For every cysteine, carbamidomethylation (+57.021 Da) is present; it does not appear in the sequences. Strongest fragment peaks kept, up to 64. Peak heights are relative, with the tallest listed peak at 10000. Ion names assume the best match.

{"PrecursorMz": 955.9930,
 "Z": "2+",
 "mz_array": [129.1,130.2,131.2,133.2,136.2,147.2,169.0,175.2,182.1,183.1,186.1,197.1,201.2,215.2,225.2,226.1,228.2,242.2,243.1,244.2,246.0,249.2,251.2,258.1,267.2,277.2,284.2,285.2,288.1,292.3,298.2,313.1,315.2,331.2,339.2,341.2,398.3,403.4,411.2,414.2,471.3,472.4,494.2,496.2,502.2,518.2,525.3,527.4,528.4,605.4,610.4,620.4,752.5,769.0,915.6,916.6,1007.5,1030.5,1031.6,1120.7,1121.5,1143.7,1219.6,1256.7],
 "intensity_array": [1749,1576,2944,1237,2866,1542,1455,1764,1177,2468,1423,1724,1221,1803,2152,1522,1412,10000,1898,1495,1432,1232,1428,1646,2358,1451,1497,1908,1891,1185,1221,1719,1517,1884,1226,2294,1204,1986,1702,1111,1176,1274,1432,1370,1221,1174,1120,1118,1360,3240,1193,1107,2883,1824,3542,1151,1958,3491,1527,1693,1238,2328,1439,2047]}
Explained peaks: 147.2 = y1 +K; 403.4 = y3 +KQ; 518.2 = y4 +D; 605.4 = y5 +S; 752.5 = y6 +F; 915.6 = y7 +Y; 1030.5 = y8 +D; 1143.7 = y9 +I; 1256.7 = y10 +L; 242.2 = b2 +LQ; 341.2 = b3 +V; 398.3 = b4 +G; 129.1 = y1-H2O; 225.2 = b2-NH3; 136.2 = imm(Y); 916.6 = y7+i; 1031.6 = y8+i
Top candidate: LQVGQELIDYFSDKQK
Posterior probability: 99%
Other possibilities: none
Molecular formula: C86H135N21O28 | Protein: Cytoplasmic linker associated protein 1 (Clasp1, F1LNQ9) | Species: Rattus norvegicus

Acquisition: Sample from Rattus norvegicus. Conditions of this sample: material: cortical neuron lysate; time: 7 days in vitro; extract: GST-14-3-3 epsilon pull-down. Cleavage enzyme: trypsin. Mass spectrometer used: Orbitrap Fusion. The fragment scans are low resolution (about ±0.5 m/z).